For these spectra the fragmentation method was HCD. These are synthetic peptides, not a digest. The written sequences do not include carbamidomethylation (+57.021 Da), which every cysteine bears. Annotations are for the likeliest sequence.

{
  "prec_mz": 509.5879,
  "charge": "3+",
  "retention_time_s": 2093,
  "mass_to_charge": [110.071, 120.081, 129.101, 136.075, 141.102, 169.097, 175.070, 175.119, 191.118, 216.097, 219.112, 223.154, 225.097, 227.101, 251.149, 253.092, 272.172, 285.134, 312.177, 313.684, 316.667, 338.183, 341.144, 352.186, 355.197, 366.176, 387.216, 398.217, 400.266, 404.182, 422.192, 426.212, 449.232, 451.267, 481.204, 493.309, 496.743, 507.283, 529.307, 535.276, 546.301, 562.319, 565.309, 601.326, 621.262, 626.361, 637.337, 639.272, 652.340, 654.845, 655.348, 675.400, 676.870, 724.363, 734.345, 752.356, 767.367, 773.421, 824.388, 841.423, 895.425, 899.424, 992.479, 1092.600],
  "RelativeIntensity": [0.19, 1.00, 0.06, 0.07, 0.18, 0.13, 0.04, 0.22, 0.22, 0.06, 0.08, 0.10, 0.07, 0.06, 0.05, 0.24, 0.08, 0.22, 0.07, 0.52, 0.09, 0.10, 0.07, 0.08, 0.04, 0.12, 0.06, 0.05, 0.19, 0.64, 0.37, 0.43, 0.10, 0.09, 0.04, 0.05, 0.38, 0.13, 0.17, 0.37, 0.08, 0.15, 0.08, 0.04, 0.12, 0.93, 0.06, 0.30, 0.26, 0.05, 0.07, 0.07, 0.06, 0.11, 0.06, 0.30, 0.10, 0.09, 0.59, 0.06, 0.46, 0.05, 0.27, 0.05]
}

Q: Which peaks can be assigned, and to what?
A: 120.081 is Imm-F | 404.182 is b(3)-18 | 824.388 is y(7) | 895.425 is y(8) | 496.743 is y(9)^2 | 535.276 is b(4) | 422.192 is b(3) | 992.479 is y(9) | 652.340 is y(5) | 285.134 is b(2) | 175.119 is y(1) | 110.071 is Imm-H | 141.102 is internal PA-28 | 169.097 is internal PA | 507.283 is a(4) | 338.183 is y(2) | 223.154 is internal HI-28 | 767.367 is y(6) | 316.667 is b(5)^2 | 451.267 is y(3) | 352.186 is b(6)^2 | 565.309 is y(4) | 136.075 is Imm-Y | 341.144 is internal PAGD | 251.149 is internal HI | 398.217 is internal FHI

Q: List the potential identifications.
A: HFHIPAGDSNIYR - near certain, 99%

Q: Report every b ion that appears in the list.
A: b2, b3, b4, b5 and b6.

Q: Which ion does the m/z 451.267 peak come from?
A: The signal at m/z 451.267 is annotated y(3): the last 3 residues (IYR), charge 1+.

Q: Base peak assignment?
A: The signal at m/z 120.081 is annotated Imm-F: the immonium ion of phenylalanine.

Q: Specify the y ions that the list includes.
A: y1, y2, y3, y4, y5, y6, y7, y8 and y9.